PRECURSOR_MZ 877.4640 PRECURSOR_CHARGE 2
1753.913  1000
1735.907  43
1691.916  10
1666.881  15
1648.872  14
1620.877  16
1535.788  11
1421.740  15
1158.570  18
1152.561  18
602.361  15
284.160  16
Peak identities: [(602.361, "y5+"), (1158.570, "y10+"), (284.160, "b3+ +(ac)-AVA"), (1152.561, "b11+"), (1421.740, "b13+ +LR"), (1535.788, "b14+ +N"), (1648.872, "b15+ +L"), (1620.877, "a15+"), (1753.913, "prec+")]
Peptide candidates:
* (ac)-AVAVGRPSNEELRNLS | 0.90
Mods: acetylation on the N-terminus
Chemical formula: C73H124N24O26
Theoretical neutral mass: 1752.9119 Da
Mass error: +0.9 ppm
Matched intensity: 94%
Protein: Septin-11 (Septin11, Q8C1B7)
Position in protein: 2-17
Precursor neutral mass: 1752.913 Da

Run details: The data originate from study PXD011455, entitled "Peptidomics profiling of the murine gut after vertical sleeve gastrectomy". This one is from Mus musculus. Recorded for this sample: extract: 80% acetonitrile supernatant, HLB solid phase extraction, reduced and alkylated peptides. Data were acquired on peptides that had not been treated with a protease. Instrument | Q Exactive.